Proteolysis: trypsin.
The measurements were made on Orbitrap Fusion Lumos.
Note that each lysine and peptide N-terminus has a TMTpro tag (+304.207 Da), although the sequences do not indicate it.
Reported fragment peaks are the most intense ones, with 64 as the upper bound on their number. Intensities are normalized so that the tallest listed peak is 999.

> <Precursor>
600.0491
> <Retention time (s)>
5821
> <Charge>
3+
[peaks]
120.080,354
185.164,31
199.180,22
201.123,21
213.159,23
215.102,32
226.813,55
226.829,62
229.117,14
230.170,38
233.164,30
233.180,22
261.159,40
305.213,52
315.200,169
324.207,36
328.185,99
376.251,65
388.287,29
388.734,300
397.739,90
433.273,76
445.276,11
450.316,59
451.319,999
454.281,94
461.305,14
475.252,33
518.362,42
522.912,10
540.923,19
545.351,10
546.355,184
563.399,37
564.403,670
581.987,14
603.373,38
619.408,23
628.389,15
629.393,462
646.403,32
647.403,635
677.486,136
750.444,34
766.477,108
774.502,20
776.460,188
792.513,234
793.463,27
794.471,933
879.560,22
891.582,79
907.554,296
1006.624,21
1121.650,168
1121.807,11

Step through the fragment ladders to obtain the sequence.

Since the precursor at m/z 600.0491 has charge 3+, its neutral mass is 1797.125 Da.

Stepping through the y ions from the C-terminus, beginning from water plus a proton (19.018):
y1 451.319: +432.301 = K(+304.21)
y2 564.403: +113.084 = L/I
y3 677.486: +113.083 = L/I
y4 792.513: +115.027 = D
y5 891.582: +99.069 = V
MH+ - last y ion: 906.55 = unidentified residues

b ions: N-terminus first, starting mass one proton (1.007):
b1 376.251: +375.244 = A with the terminal +304.21
b2 433.273: +57.022 = G
b3 546.355: +113.082 = L/I
b4 647.403: +101.048 = T
b5 794.471: +147.068 = F
b6 907.554: +113.083 = L/I
b7 1006.624: +99.070 = V
b8 1121.650: +115.026 = D
Spacing between the final b ion and MH+ minus water: 658.47 = unidentified residues

It matches AGLTFLVDLIK, which is 1797.126 Da by calculation. The steps do not tell L from I, so the letters chosen there are not shown by the ladders.

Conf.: 99%
Peak annotations:
m/z 451.32: y(1)+
m/z 794.47: b(5)+
m/z 564.40: y(2)+
m/z 647.40: b(4)+
m/z 629.39: b(4)-H2O+
m/z 120.08: imm F
m/z 907.55: b(6)+
m/z 792.51: y(4)+
m/z 776.46: b(5)-H2O+
m/z 546.36: b(3)+
m/z 1121.65: b(8)+
m/z 677.49: y(3)+
m/z 766.48: a(5)+
m/z 328.19: int(LVD)
m/z 891.58: y(5)+
m/z 433.27: b(2)+
m/z 376.25: b(1)+
m/z 305.21: whole tag
m/z 518.36: a(3)+
m/z 261.16: int(FL)
m/z 475.25: int(FLVD)
m/z 215.10: int(VD)
m/z 185.16: int(LV-CO)
m/z 233.16: int(FL-CO)
m/z 619.41: a(4)+
m/z 213.16: int(LV)
m/z 879.56: a(6)+
m/z 1006.62: b(7)+
m/z 201.12: int(DL-CO)
m/z 774.50: y(4)-H2O+
m/z 229.12: int(DL)